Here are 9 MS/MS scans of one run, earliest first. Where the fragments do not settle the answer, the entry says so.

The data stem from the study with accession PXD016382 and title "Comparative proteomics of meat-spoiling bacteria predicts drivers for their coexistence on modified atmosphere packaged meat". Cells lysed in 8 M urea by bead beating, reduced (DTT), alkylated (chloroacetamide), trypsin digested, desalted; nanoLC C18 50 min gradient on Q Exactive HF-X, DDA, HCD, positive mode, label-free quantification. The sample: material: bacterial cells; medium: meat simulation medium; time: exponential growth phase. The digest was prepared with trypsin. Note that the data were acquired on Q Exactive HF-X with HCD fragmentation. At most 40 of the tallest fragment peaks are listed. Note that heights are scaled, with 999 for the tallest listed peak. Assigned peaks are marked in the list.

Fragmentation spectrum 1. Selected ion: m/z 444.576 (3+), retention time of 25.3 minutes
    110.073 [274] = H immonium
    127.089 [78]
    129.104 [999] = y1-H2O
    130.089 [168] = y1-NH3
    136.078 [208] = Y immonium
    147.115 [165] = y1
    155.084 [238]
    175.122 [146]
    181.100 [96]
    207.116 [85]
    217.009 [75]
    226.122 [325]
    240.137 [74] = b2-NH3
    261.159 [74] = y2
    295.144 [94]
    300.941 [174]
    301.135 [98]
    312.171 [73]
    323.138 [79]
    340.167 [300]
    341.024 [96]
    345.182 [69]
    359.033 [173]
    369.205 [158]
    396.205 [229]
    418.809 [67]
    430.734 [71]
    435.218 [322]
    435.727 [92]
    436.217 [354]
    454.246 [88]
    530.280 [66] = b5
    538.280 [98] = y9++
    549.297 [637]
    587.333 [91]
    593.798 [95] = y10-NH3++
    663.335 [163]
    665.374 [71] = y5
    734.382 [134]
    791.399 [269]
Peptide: KQMAAHLQYNK
ID confidence: highly likely
Chemical formula: C58H94N18O16S; Measured neutral mass: 1330.706 Da

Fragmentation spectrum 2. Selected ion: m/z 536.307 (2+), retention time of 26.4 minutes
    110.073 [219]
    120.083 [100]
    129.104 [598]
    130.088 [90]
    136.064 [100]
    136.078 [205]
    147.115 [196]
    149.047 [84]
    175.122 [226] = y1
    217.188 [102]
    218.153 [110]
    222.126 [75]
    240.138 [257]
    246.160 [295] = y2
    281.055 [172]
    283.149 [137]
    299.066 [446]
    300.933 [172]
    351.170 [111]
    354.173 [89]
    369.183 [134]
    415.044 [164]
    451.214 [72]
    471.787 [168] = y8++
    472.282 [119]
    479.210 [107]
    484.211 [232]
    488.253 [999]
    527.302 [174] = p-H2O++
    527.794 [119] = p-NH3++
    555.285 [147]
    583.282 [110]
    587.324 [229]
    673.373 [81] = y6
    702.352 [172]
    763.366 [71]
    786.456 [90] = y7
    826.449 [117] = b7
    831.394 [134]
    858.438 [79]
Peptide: ERIAVQEAR
ID confidence: more likely than not
Measured neutral mass: 1070.599 Da

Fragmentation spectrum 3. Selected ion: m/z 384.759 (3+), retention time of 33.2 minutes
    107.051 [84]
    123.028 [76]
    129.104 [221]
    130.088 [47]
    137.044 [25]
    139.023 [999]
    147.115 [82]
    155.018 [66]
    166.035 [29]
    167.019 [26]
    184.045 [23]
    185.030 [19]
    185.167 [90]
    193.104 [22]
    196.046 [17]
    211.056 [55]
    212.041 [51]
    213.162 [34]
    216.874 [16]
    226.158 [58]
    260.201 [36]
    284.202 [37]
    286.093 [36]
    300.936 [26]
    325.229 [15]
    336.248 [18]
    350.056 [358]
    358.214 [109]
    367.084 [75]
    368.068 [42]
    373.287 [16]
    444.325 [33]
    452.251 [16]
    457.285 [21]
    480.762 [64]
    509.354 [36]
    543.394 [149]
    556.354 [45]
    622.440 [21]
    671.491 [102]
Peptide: unassigned
Measured neutral mass: 1151.255 Da

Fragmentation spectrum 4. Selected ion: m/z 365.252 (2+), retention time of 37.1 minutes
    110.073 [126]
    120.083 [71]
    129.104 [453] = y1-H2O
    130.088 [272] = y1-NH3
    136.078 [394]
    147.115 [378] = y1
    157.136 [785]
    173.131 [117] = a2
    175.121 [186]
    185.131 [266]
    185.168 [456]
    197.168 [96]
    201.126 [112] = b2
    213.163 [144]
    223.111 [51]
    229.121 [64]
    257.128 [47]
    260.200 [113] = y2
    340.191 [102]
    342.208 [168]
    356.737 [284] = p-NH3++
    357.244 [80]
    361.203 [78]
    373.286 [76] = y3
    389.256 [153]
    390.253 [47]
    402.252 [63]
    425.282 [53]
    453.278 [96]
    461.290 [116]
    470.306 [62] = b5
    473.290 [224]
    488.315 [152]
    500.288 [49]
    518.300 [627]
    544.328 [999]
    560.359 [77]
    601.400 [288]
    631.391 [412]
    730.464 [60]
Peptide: TVVGLLK
ID confidence: about even
Measured neutral mass: 728.489 Da
Probably co-isolated: YSLVAVASKR (3+), giving 175.121 -> y1, 390.253 -> y3, 461.290 -> y4, 560.359 -> y5, 730.464 -> y7

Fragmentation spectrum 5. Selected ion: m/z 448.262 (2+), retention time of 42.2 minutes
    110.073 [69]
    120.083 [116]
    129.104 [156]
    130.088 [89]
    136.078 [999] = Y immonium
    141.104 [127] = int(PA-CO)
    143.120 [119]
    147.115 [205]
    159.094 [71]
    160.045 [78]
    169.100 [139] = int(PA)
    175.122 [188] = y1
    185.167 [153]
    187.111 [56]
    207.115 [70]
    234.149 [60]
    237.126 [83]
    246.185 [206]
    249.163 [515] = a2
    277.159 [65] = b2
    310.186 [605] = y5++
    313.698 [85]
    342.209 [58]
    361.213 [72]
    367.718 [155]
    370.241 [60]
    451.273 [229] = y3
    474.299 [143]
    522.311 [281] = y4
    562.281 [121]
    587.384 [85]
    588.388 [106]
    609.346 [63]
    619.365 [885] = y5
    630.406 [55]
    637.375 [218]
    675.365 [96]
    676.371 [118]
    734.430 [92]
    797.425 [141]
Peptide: LYPAIYR
ID confidence: more likely than not
Measured neutral mass: 894.509 Da

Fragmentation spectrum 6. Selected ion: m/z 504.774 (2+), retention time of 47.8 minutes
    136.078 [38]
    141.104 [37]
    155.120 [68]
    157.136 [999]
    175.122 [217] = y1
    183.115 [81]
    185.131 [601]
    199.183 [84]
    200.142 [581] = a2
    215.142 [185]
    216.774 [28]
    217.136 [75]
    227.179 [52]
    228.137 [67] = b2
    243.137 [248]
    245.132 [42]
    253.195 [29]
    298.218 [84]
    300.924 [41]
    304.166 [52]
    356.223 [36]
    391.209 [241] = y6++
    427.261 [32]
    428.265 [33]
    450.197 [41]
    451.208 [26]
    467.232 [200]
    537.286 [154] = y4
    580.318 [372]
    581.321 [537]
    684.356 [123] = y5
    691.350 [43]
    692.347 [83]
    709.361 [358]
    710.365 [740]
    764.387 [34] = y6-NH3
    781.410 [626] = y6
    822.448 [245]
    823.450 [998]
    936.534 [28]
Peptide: NIPFSQFR
ID confidence: more likely than not
Measured neutral mass: 1007.533 Da

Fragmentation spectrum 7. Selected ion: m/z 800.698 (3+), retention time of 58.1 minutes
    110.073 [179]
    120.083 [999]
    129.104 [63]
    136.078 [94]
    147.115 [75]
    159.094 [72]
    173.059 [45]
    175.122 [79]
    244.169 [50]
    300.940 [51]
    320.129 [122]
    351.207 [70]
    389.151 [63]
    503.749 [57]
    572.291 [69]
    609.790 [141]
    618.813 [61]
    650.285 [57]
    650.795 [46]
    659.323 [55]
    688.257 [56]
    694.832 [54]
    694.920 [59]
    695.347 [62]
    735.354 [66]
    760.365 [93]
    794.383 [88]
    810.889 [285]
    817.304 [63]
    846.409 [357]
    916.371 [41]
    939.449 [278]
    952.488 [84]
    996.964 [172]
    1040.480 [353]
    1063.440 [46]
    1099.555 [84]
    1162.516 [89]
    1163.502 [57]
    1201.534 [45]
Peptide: no confident match
Measured neutral mass: 2399.072 Da

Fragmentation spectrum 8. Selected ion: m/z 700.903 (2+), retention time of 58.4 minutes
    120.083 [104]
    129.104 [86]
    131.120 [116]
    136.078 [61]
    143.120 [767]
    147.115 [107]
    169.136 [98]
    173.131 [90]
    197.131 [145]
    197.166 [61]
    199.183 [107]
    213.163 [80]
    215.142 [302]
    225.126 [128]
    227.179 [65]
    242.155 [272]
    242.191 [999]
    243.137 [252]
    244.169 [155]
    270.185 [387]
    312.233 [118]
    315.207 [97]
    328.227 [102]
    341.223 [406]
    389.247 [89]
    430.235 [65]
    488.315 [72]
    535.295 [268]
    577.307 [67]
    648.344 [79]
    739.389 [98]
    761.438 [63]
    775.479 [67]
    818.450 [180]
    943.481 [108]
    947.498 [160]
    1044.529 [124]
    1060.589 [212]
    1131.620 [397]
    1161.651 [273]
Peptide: no confident match
Measured neutral mass: 1399.791 Da

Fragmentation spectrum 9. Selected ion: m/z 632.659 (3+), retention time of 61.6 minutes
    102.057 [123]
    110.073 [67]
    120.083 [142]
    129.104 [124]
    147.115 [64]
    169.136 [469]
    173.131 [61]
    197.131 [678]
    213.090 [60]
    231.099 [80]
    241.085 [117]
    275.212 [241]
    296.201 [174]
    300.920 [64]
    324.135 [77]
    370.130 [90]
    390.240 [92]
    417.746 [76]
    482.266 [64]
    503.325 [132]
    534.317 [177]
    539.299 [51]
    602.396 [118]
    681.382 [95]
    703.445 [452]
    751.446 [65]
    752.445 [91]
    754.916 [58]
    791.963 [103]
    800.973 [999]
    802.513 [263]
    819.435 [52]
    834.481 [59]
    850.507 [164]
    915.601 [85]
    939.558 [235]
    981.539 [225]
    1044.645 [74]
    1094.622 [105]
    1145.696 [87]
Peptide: not identified
Measured neutral mass: 1894.955 Da